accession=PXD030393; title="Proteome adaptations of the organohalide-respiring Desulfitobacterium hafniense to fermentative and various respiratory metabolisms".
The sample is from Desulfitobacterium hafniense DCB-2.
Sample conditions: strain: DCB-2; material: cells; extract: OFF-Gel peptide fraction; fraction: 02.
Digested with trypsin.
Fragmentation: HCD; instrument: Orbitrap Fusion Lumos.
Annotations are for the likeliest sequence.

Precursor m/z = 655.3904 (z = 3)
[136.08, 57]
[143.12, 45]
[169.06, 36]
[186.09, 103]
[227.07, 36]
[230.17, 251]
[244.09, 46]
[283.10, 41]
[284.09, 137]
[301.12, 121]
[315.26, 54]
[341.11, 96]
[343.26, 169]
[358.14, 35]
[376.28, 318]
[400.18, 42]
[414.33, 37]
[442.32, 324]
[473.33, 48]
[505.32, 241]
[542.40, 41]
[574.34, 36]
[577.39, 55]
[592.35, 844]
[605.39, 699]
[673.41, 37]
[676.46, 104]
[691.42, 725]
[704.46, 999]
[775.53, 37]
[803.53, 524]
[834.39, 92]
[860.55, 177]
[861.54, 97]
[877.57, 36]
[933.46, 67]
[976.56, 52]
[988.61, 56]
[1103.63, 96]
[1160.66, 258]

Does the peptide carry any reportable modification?
Yes, the peptide has a TMT 6/10/11-plex tag on the N-terminus and a TMT 6/10/11-plex tag on K14.

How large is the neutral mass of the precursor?
By the relation M = (m/z − 1.00728) × 3, M is 1963.149 Da.

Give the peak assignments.
y1 +K(+229.16) = 376.28; y2 +E = 505.32; y3 +S = 592.35; y4 +V = 691.42; y7 +DGI = 976.56; b1 +(+229.16)-L = 343.26; b2 +V = 442.32; b3 +Y = 605.39; b4 +V = 704.46; b5 +V = 803.53; b6 +G = 860.55; b7 +Q = 988.61; b8 +D = 1103.63; b9 +G = 1160.66; y3-H2O = 574.34; y4-H2O = 673.41; a1 = 315.26; a2 = 414.33; a3 = 577.39; a4 = 676.46; a5 = 775.53; int. GQ = 186.09; int. QD = 244.09; int. GQD = 301.12; int. GQDG = 358.14; int. VGQD = 400.18; imm(Y) = 136.08; cleaved tag = 230.17

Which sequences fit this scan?
(+229.16)-LVYVVGQDGIVSEK(+229.16)
Estimated confidence: very strong, 99%
Other contenders: none

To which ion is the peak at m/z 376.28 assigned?
That peak, m/z 376.28, is y1: the last residue (K), charge 1+.